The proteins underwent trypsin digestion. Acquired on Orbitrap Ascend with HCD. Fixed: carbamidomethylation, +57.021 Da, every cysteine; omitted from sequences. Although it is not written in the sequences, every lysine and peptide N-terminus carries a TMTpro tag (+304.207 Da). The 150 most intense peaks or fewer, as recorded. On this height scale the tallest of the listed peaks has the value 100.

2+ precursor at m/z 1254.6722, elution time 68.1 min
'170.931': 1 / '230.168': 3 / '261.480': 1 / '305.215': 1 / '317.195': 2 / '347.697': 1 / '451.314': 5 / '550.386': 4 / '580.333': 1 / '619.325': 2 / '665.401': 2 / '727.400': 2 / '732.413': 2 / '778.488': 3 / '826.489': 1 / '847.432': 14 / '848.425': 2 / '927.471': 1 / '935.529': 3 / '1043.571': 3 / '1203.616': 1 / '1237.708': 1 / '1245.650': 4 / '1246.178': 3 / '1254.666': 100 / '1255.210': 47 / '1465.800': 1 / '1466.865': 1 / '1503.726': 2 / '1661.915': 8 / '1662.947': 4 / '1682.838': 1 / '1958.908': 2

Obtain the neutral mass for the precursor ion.
In daltons, 2507.330, from (m/z − 1.00728) × 2.

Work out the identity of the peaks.
  451.314 y(1)
  550.386 y(2)
  665.401 y(3)
  778.488 y(4)
  1465.800 y(10)
  1661.915 y(12)
  619.325 b(3)
  732.413 b(4)
  847.432 b(5)
  1043.571 b(7)
  1245.650 b(9)
  1503.726 b(11)
  927.471 b(6)-NH3
  1246.178 prec-NH3²⁺
  1254.666 prec²⁺

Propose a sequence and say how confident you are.
NAELDPVTTEEQVLDVK (confidence 99%)